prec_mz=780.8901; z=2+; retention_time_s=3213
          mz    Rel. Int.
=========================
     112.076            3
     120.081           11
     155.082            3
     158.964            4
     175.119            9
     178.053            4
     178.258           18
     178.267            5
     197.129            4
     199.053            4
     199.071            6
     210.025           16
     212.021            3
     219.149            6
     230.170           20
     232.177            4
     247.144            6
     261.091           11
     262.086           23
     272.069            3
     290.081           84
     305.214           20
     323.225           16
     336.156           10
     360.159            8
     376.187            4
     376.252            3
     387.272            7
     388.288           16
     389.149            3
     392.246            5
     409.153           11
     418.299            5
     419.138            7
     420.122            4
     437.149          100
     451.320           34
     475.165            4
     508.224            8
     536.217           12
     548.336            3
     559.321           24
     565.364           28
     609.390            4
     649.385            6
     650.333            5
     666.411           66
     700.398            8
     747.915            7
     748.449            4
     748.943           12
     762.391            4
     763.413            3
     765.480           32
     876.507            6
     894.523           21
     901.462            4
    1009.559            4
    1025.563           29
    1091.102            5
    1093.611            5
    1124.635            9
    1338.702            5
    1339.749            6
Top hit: C[Carbamidomethyl]EFVMEVTNK[TMTpro]
Probability correct: 99%
Formula: C61[13C]7H110N14[15N]2O21S2 | Precursor error: +0.5 ppm | Explained intensity: 67% | Bonds covered: 8 of 9 | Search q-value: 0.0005 | Organism: Mus musculus | Measured neutral mass: 1559.766 Da
Peak labels: 451.320 (y1), 565.364 (y2), 666.411 (y3), 765.480 (y4), 894.523 (y5), 1025.563 (y6), 1124.635 (y7), 290.081 (b2), 437.149 (b3), 536.217 (b4), 548.336 (y2-NH3), 649.385 (y3-NH3), 748.449 (y4-NH3), 876.507 (y5-H2O), 272.069 (b2-H2O), 419.138 (b3-H2O), 262.086 (a2), 409.153 (a3), 508.224 (a4), 219.149 (internal FV-CO), 247.144 (internal FV), 261.091 (internal ME), 360.159 (internal VME), 376.187 (internal EFV), 120.081 (Imm-F), 305.214 (intact tag)

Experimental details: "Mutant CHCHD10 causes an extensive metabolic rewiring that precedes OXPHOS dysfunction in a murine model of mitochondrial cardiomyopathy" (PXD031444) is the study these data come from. Organism of origin: Mus musculus. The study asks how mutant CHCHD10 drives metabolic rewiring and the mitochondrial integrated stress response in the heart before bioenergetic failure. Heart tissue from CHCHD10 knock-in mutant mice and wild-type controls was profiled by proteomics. The digestion used trypsin. Fragment spectra were generated by HCD and measured on Orbitrap Fusion Lumos.